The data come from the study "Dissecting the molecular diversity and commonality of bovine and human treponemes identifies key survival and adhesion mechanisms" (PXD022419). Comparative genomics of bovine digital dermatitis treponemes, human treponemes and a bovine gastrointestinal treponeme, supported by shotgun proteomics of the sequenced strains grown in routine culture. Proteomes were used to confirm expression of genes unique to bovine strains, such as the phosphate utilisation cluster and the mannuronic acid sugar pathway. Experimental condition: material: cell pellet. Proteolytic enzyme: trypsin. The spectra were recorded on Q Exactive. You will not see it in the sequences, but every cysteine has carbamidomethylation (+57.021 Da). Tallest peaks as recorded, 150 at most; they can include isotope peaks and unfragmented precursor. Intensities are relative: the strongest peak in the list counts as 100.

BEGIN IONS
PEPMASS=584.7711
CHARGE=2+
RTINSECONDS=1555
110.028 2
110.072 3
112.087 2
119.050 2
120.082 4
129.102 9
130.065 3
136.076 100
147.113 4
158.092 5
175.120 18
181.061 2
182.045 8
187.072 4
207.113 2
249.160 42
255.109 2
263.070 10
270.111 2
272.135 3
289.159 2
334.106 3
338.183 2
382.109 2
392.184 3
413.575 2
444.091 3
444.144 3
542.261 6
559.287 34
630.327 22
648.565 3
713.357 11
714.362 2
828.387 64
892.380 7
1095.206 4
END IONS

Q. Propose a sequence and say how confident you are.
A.
* YIDM[Oxidation]APTGER, confident

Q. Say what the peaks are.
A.
y1	175.120
y5	559.287
y6	630.327
b3	392.184
y1-NH3	158.092
y5-NH3	542.261
y7-CH4SO	713.357
y8-CH4SO	828.387
a2	249.160
internal-GE	187.072
internal-DM[Oxidation]	263.070
internal-DM[Oxidation]A	334.106
immonium R-NH3	112.087
immonium Y	136.076
y7-CH4SO isotope	714.362